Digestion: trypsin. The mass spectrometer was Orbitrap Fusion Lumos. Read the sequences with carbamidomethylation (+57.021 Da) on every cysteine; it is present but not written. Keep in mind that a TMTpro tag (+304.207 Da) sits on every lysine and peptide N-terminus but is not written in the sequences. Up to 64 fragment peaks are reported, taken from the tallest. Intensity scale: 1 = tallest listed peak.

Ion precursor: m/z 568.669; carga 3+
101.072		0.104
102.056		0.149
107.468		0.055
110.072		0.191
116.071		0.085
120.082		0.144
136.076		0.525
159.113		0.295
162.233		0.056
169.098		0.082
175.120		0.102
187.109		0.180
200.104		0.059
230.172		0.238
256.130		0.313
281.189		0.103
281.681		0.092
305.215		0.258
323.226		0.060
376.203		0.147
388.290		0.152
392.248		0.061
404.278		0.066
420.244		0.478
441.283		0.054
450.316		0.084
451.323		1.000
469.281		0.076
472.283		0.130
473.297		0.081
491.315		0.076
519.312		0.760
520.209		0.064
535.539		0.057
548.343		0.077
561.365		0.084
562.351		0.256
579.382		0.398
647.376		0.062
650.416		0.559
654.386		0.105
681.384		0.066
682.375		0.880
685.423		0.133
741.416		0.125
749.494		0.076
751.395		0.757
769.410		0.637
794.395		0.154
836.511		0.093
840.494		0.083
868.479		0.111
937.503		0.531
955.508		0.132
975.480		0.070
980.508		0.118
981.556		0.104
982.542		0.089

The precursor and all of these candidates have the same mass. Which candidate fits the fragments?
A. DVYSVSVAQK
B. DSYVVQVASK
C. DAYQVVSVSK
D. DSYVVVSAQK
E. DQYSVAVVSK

A

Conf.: 0.99
Peak labels: imm Q 101.072, imm Y 136.076, internal SV-CO 159.113, internal SV-H2O 169.098, internal SV 187.109, internal AQ 200.104, y2-NH3^2 281.681, tag ion 305.215, a1 392.248, b1 420.244, y1 451.323, a2 491.315, b2 519.312, y2-NH3 562.351, y2 579.382, y3 650.416, a3 654.386, b3 682.375, a4 741.416, y4 749.494, b4-H2O 751.395, b4 769.410, y5 836.511, b5 868.479, b6-H2O 937.503, b6 955.508